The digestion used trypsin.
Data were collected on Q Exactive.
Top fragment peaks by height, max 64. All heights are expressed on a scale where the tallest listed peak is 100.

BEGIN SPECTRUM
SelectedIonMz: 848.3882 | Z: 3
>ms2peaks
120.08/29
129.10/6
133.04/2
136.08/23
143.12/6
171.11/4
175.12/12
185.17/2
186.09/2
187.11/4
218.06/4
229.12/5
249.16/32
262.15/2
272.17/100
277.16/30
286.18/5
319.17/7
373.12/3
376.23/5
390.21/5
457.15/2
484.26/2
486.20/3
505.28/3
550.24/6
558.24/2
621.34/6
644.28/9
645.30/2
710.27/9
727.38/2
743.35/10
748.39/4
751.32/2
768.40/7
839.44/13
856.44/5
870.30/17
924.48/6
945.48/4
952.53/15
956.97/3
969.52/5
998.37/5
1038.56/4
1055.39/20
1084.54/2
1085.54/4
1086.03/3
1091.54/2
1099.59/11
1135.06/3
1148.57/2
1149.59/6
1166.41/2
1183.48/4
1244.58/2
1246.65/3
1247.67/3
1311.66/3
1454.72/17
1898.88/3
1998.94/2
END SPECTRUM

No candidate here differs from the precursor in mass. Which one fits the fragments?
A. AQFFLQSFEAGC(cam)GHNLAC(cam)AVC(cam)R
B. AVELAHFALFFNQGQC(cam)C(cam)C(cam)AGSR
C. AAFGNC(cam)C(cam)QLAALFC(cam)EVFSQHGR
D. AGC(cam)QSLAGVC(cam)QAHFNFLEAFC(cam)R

B. The counts of b and y ions that match are 1 for A, 16 for B, 1 for C and 1 for D.

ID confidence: firm
Identified fragments:
120.08	F immonium
133.04	C(cam) immonium
143.12	a2
171.11	b2
175.12	y1
262.15	y2
319.17	y3
390.21	y4
550.24	y5
621.34	b6
710.27	y6
768.40	b7
839.44	b8
870.30	y7
952.53	b9
998.37	y8
1055.39	y9
1099.59	b10
1166.41	y10-NH3
1246.65	b11